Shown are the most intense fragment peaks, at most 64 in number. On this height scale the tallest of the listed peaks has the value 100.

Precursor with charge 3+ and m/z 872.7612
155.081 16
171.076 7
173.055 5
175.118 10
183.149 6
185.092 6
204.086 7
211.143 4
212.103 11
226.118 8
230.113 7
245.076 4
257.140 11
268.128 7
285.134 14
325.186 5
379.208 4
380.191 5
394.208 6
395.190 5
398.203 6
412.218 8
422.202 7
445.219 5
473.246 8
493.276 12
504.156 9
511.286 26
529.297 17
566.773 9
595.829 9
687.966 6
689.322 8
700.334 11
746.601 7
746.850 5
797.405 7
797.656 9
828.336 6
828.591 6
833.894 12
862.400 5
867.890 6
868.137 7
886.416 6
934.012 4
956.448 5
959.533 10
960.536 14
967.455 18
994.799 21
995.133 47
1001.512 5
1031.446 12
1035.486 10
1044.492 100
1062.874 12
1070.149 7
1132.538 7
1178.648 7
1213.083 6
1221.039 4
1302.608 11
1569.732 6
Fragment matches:
mz,ion
175.118,y(1)
1035.486,y(11)
1132.538,y(12)
566.773,y(12)²⁺
1302.608,y(14)
700.334,y(15)²⁺
1569.732,y(17)
833.894,y(18)²⁺
862.400,y(19)²⁺
967.455,y(21)²⁺
1044.492,y(23)²⁺
230.113,b(2)
529.297,b(5)
212.103,b(2)-H2O
325.186,b(3)-H2O
412.218,b(4)-H2O
511.286,b(5)-H2O
155.081,internal-PG
171.076,internal-P[+15.9949]G
268.128,internal-GPP[+15.9949]
422.202,internal-PGPP[+15.9949]G
Top hit: QTISVPGPP[+15.9949]GPP[+15.9949]GPP[+15.9949]GPP[+15.9949]GTMGASSGVR [speculative, 30%]; alternatively QTISVPGPP[+15.9949]GPP[+15.9949]GPP[+15.9949]GPPGTM[+15.9949]GASSGVR [speculative, 5%]; alternatively something else [fair, 65%]
Same sequence; the site is what is uncertain.
Measured neutral mass: 2615.262 Da

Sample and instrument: Proteins digested either in solution (ISD) or by protein aggregation capture (PAC); optional plasma pretreatments coded SMSC and RPR; LC-MS/MS proteomics. Digestion protease: trypsin. Precursor fragmentation: HCD.